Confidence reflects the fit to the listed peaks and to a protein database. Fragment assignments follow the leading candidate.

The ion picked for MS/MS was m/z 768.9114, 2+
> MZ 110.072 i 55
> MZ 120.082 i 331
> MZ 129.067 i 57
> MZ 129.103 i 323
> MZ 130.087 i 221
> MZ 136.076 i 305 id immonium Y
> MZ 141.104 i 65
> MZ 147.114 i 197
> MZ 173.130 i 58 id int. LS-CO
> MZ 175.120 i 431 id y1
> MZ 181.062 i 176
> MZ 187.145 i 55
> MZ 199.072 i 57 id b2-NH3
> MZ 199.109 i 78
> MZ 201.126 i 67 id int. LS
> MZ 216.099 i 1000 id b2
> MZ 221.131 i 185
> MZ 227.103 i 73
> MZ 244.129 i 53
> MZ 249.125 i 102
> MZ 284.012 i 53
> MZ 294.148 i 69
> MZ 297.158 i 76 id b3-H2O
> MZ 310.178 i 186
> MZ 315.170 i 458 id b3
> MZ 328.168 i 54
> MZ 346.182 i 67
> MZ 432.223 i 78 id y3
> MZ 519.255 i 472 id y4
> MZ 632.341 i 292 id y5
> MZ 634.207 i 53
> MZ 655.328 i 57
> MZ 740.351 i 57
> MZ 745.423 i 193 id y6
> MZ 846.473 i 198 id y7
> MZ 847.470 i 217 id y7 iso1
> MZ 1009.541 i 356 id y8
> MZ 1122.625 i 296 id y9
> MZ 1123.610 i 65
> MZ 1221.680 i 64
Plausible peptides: {"SQVVLYTLLSQER as its M+1 isotope": "very likely"}
Modifications: none | Calculated mass: 1534.8355 Da | Share of listed intensity explained: 63% | Neutral mass: 1535.808 Da (M+1 peak) | Stretches of unproven order: S1-Q2, Q11-E12

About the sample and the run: The sample under study is from Homo sapiens. Proteins were digested with trypsin. Frag. method: HCD.